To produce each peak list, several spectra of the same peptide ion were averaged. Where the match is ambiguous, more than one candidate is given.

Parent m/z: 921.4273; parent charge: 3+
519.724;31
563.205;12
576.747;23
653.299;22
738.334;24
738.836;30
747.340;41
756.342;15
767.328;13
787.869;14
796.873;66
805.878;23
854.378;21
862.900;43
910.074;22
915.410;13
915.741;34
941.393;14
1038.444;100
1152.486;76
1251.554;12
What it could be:
  SMQTDKPFLSSTSTVNPSSSSDTTEK - highly likely
Formula: C113H184N30O48S | Calculated monoisotopic mass: 2761.2600 Da | Share of listed intensity explained: 83% | Residues the ladder does not order: S1-D5, K6-T14, S20-K26
Fragment annotation: 519.724 -> y10(2+), 563.205 -> b5, 576.747 -> y11(2+), 653.299 -> b12-H2O(2+), 747.340 -> b14-H2O(2+), 756.342 -> b14(2+), 767.328 -> y7, 796.873 -> b15-H2O(2+), 805.878 -> b15(2+), 862.900 -> b16(2+), 915.410 -> prec-H2O(3+), 915.741 -> prec-NH3(3+), 941.393 -> y9, 1038.444 -> y10, 1152.486 -> y11, 1251.554 -> y12

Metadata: The specimen is from Zea mays. These are CID spectra.